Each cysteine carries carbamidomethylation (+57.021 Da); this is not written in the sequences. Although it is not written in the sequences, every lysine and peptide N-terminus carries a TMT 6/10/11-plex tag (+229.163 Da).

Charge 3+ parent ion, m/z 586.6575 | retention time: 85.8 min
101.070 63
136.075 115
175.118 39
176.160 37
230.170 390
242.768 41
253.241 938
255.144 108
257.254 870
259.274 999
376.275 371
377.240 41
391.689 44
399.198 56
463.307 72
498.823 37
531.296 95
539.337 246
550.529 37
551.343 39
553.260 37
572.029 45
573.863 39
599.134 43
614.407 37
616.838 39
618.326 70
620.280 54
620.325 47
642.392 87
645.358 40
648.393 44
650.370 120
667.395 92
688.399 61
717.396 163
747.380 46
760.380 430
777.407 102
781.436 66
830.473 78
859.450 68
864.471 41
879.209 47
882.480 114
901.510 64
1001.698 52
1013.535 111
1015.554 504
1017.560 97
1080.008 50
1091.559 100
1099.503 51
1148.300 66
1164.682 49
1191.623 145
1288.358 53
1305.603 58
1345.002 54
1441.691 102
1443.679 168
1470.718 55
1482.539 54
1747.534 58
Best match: FREDVTNQYK
Match confidence: 99%
Runners-up: none in contention
Modified residues: only the fixed ones | Formula: C73[13C]8H126N18[15N]2O23 | Calculated mass: 1756.9514 Da | Bond coverage: 7 of 9 | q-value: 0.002 | Residues the ladder does not order: R2-D4
Peak labels: 101.07 -> imm. Q | 136.08 -> imm. Y | 230.17 -> tag ion | 376.28 -> y_1 | 377.24 -> b_1 | 539.34 -> y_2 | 645.36 -> b_3-NH3 | 650.37 -> y_3-NH3 | 667.40 -> y_3 | 760.38 -> b_4-NH3 | 777.41 -> b_4 | 781.44 -> y_4 | 859.45 -> b_5-NH3 | 864.47 -> y_5-H2O | 882.48 -> y_5 | 1091.56 -> b_7

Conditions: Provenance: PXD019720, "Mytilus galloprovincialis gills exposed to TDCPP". Organism: Mytilus galloprovincialis. Sample details: run type: fraction series; material: gills; mixed conditions: control, solvent control (acetone) and TDCPP 10 µg/L at 7 and 28 days; extract: high pH reversed-phase peptide fraction; fraction: fraction 4. Proteins were digested with trypsin. Run on LTQ Orbitrap Elite.